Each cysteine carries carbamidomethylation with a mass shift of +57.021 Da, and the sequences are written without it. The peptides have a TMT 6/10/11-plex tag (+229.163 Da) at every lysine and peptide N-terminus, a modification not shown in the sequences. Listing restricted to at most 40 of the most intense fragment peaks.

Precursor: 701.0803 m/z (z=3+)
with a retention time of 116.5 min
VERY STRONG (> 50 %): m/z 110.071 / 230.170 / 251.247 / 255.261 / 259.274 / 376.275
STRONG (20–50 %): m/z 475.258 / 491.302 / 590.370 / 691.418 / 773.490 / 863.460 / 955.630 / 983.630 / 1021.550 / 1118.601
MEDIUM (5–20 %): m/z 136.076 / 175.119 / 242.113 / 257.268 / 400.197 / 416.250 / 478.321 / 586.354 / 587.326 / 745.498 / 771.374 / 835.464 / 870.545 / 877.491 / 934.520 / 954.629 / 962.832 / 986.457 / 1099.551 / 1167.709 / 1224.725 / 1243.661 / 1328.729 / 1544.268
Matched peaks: 230.170 tag ion, 242.113 int(PSG), 376.275 y1, 491.302 y2, 590.370 y3, 691.418 y4, 745.498 a3, 773.490 b3, 870.545 b4, 877.491 y5, 934.520 y6, 955.630 a5, 983.630 b5, 1021.550 y7, 1118.601 y8, 1167.709 b7, 1224.725 b8, 1328.729 y10
Candidate: KGEPLPSGWTVDK
Confidence in the match: 0.99
Chemical formula: C88[13C]12H160N19[15N]3O26 | Calculated mass: 2100.2188 Da | Precursor mass error: +0.1 ppm | Explained intensity: 47% | Bond coverage: 10 of 12 | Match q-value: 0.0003 | Residues whose order the peaks leave open: K1-E3

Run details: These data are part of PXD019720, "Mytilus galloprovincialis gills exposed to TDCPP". Organism of origin: Mytilus galloprovincialis. Conditions of this sample: run type: fraction series; material: gills; mixed conditions: control, solvent control (acetone) and TDCPP 10 µg/L at 7 and 28 days; extract: high pH reversed-phase peptide fraction; fraction: fraction 6. Peptides were generated by digestion with trypsin. For these measurements the instrument was LTQ Orbitrap Elite.